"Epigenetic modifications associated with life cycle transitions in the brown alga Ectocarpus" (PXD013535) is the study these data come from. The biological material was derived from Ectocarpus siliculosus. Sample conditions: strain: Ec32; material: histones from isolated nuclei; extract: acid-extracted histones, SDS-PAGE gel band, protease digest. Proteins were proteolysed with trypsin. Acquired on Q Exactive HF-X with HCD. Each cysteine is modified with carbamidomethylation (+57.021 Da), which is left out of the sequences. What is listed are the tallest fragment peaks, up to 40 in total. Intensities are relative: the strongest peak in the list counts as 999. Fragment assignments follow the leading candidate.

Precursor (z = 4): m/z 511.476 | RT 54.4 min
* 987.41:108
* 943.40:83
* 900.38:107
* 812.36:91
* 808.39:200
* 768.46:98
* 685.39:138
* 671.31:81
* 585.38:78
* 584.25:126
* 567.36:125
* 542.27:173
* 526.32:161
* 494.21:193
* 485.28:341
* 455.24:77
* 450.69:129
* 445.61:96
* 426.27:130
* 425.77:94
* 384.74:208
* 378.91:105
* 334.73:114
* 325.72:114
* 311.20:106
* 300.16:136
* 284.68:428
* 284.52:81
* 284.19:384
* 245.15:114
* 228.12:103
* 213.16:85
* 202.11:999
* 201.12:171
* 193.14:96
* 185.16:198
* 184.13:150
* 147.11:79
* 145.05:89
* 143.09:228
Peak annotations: 147.11 (y(1)), 228.12 (y(4)++), 450.69 (y(9)++), 455.24 (y(4)), 494.21 (y(10)++), 542.27 (y(5)), 584.25 (b(5)), 671.31 (y(6)), 900.38 (y(9)), 943.40 (b(8)), 987.41 (y(10))
Likeliest peptide: MDIHSPFDLSGGDESGNHK, 90%
Modified residues: none
Molecular formula: C85H127N25O32S
Calculated mass: 2041.8800 Da
Matched intensity: 19%
Bonds covered: 8 of 18
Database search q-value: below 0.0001
Protein match: Metacaspase (Esi_0024_0077, D8LJ59)
Position in protein: 149-167
Observed mass: 2041.875 Da
Order taken from the database: M1-S5, P6-D8, G11-D13, G16-H18